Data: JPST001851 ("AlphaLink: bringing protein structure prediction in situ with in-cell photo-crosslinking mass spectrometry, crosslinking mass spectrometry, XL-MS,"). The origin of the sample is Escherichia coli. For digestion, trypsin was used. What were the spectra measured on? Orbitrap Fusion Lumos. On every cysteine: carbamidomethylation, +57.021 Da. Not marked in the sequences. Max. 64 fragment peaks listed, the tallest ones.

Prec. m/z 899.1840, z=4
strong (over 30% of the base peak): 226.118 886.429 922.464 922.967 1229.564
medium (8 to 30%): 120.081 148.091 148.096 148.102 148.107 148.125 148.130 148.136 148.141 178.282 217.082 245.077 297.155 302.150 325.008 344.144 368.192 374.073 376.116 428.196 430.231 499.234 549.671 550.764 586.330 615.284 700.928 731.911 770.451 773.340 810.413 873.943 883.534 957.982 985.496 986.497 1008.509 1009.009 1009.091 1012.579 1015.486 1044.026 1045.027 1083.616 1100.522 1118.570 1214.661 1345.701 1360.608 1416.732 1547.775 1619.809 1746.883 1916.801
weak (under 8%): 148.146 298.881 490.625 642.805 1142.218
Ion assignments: y4 (430.23), y5 +R (586.33), y7 +AI (770.45), y8 +L (883.53), y9 +E (1012.58), y10 +A (1083.62), y11 +M (1214.66), y12 +M (1345.70), y13 +A (1416.73), y14 +M (1547.78), y16 +QA (1746.88), y16^2 (873.94), y17^2 +P (922.46), y18^2 +A (957.98), y19^2 +T (1008.51), y20^2 +A (1044.03), b2 +SE (217.08), b7 (773.34), b8 +I (886.43), b9 +V (985.50), b10 +D (1100.52), b10^2 (550.76), b11 +E (1229.56), b11^2 (615.28), b12 +M (1360.61), int. PQ (226.12), int. DE (245.08), int. APQ (297.16), int. VDE (344.14), int. APQA (368.19), int. DEM (376.12), int. PQAM (428.20), int. PQAMA (499.23), imm F (120.08), y17^2 iso1 (922.97), b9 iso1 (986.50), y19^2 iso1 (1009.01)
Peptide: SEAEREAIVDEMFATAPQAMAMMAELAIRGPEK
Probability correct: 99%
Modified residues: none
Formula: C152H249N41O51S4
Theoretical neutral mass: 3592.7034 Da
Intensity explained: 70%
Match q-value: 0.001
Source protein: Lipid A biosynthesis myristoyltransferase (lpxM, P24205)
Organism: Escherichia coli
Stretches of unproven order: S1-E2, A3-A7, Q18-A19, A27-I28, G30-K33